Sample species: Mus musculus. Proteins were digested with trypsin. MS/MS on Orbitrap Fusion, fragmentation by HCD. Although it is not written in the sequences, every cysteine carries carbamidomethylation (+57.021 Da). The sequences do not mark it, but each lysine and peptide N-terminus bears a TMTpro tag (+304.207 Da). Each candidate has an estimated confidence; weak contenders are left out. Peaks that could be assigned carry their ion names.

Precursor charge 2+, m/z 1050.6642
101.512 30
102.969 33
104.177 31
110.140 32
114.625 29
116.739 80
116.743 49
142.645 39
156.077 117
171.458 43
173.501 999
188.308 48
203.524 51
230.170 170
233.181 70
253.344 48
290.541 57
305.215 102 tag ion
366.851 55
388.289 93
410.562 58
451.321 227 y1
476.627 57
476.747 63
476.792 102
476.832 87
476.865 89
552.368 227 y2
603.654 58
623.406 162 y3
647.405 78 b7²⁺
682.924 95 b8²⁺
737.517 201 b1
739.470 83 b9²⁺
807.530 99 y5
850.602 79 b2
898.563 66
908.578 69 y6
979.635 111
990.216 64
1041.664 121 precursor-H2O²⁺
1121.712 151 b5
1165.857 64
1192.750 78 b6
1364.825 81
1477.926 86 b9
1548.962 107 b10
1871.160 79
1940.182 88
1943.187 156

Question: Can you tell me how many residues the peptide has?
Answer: It contains 12 residues.

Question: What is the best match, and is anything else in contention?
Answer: KLEAAATALATK
Match confidence: 99%
Other contenders: nothing close